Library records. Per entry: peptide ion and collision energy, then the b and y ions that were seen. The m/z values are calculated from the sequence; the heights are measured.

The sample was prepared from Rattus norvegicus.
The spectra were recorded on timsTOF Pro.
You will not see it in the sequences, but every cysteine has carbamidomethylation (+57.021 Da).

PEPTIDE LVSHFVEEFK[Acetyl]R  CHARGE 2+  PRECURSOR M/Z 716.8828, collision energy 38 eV
    300.192: 315 "b3"
    345.224: 335 "y2"
    437.251: 235 "b4"
    492.293: 245 "y3"
    584.319: 539 "b5"
    621.336: 350 "y4"
    683.388: 265 "b6"
    750.378: 524 "y5"
    812.430: 315 "b7"
    849.446: 999 "y6"
    941.473: 195 "b8"
    996.515: 979 "y7"
    1088.541: 45 "b9"
    1133.574: 290 "y8"
    1220.606: 375 "y9"
    1258.647: 130 "b10"

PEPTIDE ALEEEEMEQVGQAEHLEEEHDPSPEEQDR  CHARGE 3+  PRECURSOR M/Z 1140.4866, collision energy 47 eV
    314.171: 414 "b3"
    701.299: 999 "b6"
    832.339: 765 "b7"
    957.427: 521 "y8"
    961.382: 106 "b8"
    1072.454: 330 "y9"
    1089.440: 638 "b9"
    1116.475: 786 "y19(2+)"
    1174.503: 744 "b20(2+)"
    1230.039: 425 "y21(2+)"
    1232.016: 595 "b21(2+)"
    1324.059: 723 "b23(2+)"
    1360.080: 489 "y23(2+)"

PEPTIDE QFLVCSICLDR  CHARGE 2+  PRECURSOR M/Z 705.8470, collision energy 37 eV
    389.218: 783 "b3"
    563.261: 715 "y4"
    676.345: 450 "y5"
    763.377: 441 "y6"
    923.407: 920 "y7"
    1022.476: 548 "y8"
    1135.560: 999 "y9"
    1282.628: 490 "y10"

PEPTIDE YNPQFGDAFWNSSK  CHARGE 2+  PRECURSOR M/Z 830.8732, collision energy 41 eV
    278.114: 838 "b2"
    375.166: 559 "b3"
    503.225: 483 "b4"
    621.299: 870 "y5"
    650.293: 398 "b5"
    768.367: 999 "y6"
    822.342: 741 "b7"
    839.405: 419 "y7"
    954.432: 741 "y8"
    1011.453: 634 "y9"
    1040.447: 644 "b9"
    1158.521: 140 "y10"
    1286.580: 118 "y11"
    1383.633: 247 "y12"

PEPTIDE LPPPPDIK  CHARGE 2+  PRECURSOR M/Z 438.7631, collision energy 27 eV
    260.197: 571 "y2"
    375.224: 464 "y3"
    472.277: 599 "y4"
    569.329: 828 "y5"
    617.329: 400 "b6"
    666.382: 999 "y6"
    763.435: 157 "y7"

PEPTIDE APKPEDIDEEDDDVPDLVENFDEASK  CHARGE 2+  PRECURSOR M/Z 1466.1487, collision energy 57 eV
    434.225: 884 "y4"
    638.314: 999 "b6"
    866.425: 628 "b8"
    939.405: 333 "y8"
    1151.558: 871 "y10"
    1568.660: 577 "b14"

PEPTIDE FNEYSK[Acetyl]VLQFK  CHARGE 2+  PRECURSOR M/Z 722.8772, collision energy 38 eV
    262.119: 412 "b2"
    294.181: 305 "y2"
    391.161: 365 "b3"
    422.240: 221 "y3"
    535.324: 285 "y4"
    554.225: 60 "b4"
    634.392: 456 "y5"
    641.257: 238 "b5"
    804.498: 345 "y6"
    811.362: 87 "b6"
    891.530: 999 "y7"
    910.430: 151 "b7"
    1054.593: 194 "y8"
    1151.573: 178 "b9"
    1183.636: 205 "y9"
    1298.642: 134 "b10"

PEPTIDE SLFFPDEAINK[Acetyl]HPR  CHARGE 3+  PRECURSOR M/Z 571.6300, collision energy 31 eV
    272.172: 181 "y2"
    348.192: 111 "b3"
    409.231: 99 "y3"
    439.254: 179 "y7(2+)"
    495.260: 154 "b4"
    503.775: 195 "y8(2+)"
    561.289: 39 "y9(2+)"
    579.336: 132 "y4"
    609.815: 999 "y10(2+)"
    683.349: 236 "y11(2+)"
    693.379: 382 "y5"
    756.883: 193 "y12(2+)"
    806.463: 296 "y6"
    877.500: 177 "y7"
    907.420: 101 "b8"
    1006.543: 39 "y8"
    1121.570: 129 "y9"
    1218.623: 160 "y10"

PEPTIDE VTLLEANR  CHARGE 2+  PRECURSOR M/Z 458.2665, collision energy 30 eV
    289.162: 370 "y2"
    360.199: 635 "y3"
    489.242: 928 "y4"
    602.326: 999 "y5"
    715.410: 640 "y6"
    816.457: 676 "y7"

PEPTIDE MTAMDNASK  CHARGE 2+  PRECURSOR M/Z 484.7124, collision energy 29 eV
    233.095: 58 "b2"
    234.145: 71 "y2"
    304.133: 41 "b3"
    305.182: 54 "y3"
    419.225: 97 "y4"
    435.173: 39 "b4"
    534.252: 157 "y5"
    550.200: 40 "b5"
    664.243: 14 "b6"
    665.292: 461 "y6"
    735.280: 22 "b7"
    736.329: 999 "y7"
    837.377: 772 "y8"

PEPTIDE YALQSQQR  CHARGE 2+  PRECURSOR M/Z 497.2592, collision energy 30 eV
    235.108: 159 "b2"
    303.178: 63 "y2"
    348.192: 44 "b3"
    431.236: 102 "y3"
    476.250: 30 "b4"
    518.268: 737 "y4"
    563.282: 19 "b5"
    646.327: 739 "y5"
    691.341: 22 "b6"
    759.411: 999 "y6"
    819.400: 19 "b7"
    830.448: 400 "y7"

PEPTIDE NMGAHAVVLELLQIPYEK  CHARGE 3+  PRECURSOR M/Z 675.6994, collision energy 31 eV
    439.219: 386 "y3"
    445.753: 241 "y7(2+)"
    447.237: 227 "b9(2+)"
    502.295: 253 "y8(2+)"
    511.208: 224 "b5"
    511.758: 392 "b10(2+)"
    536.271: 999 "y4"
    566.816: 420 "y9(2+)"
    568.300: 437 "b11(2+)"
    582.245: 185 "b6"
    623.358: 201 "y10(2+)"
    624.842: 318 "b12(2+)"
    649.356: 485 "y5"
    681.314: 355 "b7"
    688.871: 233 "b13(2+)"
    745.413: 363 "b14(2+)"
    777.414: 187 "y6"
    780.382: 400 "b8"
    826.475: 199 "y14(2+)"
    890.498: 97 "y7"
    890.504: 133 "y16(2+)"
    893.466: 272 "b9"
    1003.582: 182 "y8"
    1022.509: 409 "b10"
    1132.625: 88 "y9"
    1135.593: 145 "b11"
    1248.677: 133 "b12"

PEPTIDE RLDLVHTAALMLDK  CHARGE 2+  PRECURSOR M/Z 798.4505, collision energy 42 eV
    375.224: 654 "y3"
    385.219: 739 "b3"
    506.264: 274 "y4"
    597.372: 999 "b5"
    619.348: 204 "y5"
    690.385: 70 "y6"
    761.423: 352 "y7"
    862.470: 295 "y8"
    906.516: 289 "b8"
    977.553: 63 "b9"
    999.529: 464 "y9"
    1090.637: 556 "b10"
    1211.682: 345 "y11"
    1221.677: 352 "b11"

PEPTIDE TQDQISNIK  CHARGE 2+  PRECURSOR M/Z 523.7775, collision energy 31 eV
    230.114: 999 "b2"
    345.140: 629 "b3"
    374.240: 819 "y3"
    461.272: 699 "y4"
    473.199: 579 "b4"
    574.356: 649 "y5"
    586.283: 639 "b5"
    702.414: 430 "y6"
    817.441: 729 "y7"
    900.442: 569 "b8"
    945.500: 110 "y8"